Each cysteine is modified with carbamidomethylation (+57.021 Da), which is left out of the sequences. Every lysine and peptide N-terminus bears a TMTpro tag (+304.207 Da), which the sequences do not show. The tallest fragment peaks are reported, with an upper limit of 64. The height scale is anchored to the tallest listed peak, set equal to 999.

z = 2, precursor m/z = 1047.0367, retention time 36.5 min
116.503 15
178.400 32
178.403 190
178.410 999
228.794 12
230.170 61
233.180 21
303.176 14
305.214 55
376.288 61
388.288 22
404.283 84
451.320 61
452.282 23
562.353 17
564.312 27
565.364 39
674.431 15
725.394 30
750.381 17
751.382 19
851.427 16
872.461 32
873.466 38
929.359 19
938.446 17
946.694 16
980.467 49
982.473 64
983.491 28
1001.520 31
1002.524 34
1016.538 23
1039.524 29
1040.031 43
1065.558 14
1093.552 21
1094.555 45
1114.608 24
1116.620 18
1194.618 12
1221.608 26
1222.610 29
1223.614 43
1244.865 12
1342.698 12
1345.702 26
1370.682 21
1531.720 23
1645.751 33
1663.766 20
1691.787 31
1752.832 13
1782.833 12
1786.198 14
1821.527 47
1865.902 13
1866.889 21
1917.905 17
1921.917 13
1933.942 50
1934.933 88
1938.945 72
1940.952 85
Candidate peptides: {"VCGETEIQFCNK": "very strong"}
Modified residues: only the fixed ones
Precursor error: +0.5 ppm
Intensity explained: 20%
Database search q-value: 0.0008
Stretches of unproven order: G3-E4
Marked peaks: 451.320 (y1) | 565.364 (y2) | 725.394 (y3) | 872.461 (y4) | 404.283 (b1) | 564.312 (b2) | 750.381 (b4) | 851.427 (b5) | 980.467 (b6) | 1093.552 (b7) | 1221.608 (b8) | 983.491 (y5-NH3) | 376.288 (a1) | 1065.558 (a7) | 305.214 (whole tag) | 1222.610 (b8 M+1) | 1223.614 (b8 M+2)

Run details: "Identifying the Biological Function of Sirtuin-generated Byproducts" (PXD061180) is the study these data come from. Species: Homo sapiens. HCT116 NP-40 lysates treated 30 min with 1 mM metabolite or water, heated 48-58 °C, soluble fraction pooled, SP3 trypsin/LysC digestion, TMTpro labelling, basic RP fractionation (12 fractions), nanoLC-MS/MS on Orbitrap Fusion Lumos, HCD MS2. Sample conditions: strain: HCT116; material: cell lysate; extract: soluble fraction after 48-58 °C heat gradient; multiplexed treatments: water control, O-acetyl-ADP-ribose, ADP-ribose, nicotinamide, NAD, AMP (1 mM each). Digest: trypsin. Fragmentation: HCD; instrument: Orbitrap Fusion Lumos.